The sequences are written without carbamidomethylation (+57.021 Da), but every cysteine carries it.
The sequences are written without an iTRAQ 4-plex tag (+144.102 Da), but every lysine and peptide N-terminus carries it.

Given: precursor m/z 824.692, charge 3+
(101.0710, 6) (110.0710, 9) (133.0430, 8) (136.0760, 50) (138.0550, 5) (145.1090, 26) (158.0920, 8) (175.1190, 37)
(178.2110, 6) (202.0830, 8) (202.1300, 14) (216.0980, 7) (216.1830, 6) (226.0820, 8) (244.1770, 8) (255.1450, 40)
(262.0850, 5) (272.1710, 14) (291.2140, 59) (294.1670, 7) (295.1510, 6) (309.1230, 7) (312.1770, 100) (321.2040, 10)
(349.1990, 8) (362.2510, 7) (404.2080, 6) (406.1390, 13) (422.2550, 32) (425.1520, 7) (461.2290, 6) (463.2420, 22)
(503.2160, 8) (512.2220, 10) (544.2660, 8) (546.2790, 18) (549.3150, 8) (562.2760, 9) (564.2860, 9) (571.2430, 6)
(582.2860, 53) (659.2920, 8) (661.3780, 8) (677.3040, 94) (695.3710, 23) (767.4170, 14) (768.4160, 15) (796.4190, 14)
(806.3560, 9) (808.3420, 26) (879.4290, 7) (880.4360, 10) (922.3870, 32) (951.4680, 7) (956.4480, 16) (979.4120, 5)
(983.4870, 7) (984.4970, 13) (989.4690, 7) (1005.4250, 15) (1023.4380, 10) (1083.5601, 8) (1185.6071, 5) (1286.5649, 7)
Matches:
* VCGTDMNTYSNECTLCMK, very strong, 99%
Modified residues: only the fixed ones
Intensity explained: 51%
Backbone bonds with an ion: 15 of 17
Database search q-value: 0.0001
Observed mass: 2471.054 Da
Specificity: one end was not made by the enzyme
Residues whose order the peaks leave open: S10-E12
Ions assigned: 677.30: b5, 291.21: y1, 582.29: y3, 136.08: immonium Y, 922.39: b7, 422.26: y2, 145.11: whole tag, 808.34: b6, 695.37: y4, 956.45: y6, 1005.43: b8-18, 796.42: y5, 1023.44: b8, 562.28: b4, 544.27: b4-18, 133.04: immonium C(cam), 244.18: b1, 659.29: b5-18, 202.08: internal SN, 216.10: internal NT, 1286.56: y9, 461.23: b3, 404.21: b2, 216.18: a1, 262.09: internal CT

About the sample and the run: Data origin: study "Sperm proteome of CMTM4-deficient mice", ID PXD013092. The sample was obtained from Mus musculus. Conditions of this sample: material: sperm; itraq mix: Cmtm4 knockout and wild type. Digestion enzyme: trypsin. The spectra were recorded on Q Exactive.